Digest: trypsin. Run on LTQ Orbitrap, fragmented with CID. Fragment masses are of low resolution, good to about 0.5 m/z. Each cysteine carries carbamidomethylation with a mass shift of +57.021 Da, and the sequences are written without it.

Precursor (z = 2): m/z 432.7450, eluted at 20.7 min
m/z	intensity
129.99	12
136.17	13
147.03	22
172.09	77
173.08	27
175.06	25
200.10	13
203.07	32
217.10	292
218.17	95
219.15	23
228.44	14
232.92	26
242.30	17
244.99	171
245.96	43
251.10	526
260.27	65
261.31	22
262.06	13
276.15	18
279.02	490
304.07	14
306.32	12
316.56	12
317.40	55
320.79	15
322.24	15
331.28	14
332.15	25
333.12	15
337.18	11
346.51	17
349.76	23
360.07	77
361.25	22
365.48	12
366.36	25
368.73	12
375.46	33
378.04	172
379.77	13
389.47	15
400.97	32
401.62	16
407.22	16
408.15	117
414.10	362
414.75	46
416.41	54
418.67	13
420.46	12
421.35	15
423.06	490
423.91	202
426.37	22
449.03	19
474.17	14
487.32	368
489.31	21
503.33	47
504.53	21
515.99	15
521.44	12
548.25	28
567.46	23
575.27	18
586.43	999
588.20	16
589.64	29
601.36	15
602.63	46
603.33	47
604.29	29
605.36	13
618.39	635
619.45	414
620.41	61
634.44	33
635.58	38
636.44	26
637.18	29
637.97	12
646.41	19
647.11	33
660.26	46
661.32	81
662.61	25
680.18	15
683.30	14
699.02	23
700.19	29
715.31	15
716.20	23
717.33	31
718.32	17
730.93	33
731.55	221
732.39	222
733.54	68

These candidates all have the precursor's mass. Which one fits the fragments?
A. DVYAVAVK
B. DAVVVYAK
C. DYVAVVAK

C, that is, DYVAVVAK.

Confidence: 0.99
What each peak is: y1 (147.03), y3 (317.40), y4 (416.41), y5 (487.32), y6 (586.43), b2 (279.02), b3 (378.04), b5 (548.25), y7-H2O (731.55), y7-NH3 (732.39), a2 (251.10), y7-NH3 13C (733.54)